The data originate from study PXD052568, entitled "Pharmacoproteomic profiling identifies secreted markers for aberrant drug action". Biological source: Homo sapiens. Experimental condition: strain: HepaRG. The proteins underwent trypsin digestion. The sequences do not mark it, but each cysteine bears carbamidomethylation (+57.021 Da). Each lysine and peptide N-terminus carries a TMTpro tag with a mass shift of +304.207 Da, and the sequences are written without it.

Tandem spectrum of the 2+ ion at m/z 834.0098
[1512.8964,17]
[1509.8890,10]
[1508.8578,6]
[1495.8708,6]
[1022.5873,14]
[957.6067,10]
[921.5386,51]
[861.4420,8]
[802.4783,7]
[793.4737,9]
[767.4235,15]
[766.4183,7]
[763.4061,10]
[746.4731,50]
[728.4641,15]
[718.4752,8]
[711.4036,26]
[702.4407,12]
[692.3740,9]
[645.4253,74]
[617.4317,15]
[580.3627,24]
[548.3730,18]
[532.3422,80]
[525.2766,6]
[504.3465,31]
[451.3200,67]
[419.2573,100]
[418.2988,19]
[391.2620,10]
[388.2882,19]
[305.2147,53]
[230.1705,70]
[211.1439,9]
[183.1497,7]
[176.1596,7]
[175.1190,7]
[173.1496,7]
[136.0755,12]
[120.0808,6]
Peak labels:
* 419.26 = b1
* 532.34 = b2
* 645.43 = b3
* 451.32 = y1
* 305.21 = whole tag
* 921.54 = y5
* 746.47 = b4
* 504.35 = a2
* 711.40 = y3
* 580.36 = y2
* 617.43 = a3
* 728.46 = b4-H2O
* 1022.59 = y6
* 391.26 = a1
* 211.14 = internal PL
* 718.48 = a4
* 183.15 = internal PL-CO
Peptide: NLLTPLMEK
Probability correct: 99%
Modified residues: only the fixed ones
Explained intensity: 68%
Cleavages seen: 7 of 8
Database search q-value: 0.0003
Species: Homo sapiens
Measured neutral mass: 1666.005 Da
Order not shown by the fragments: P5-L6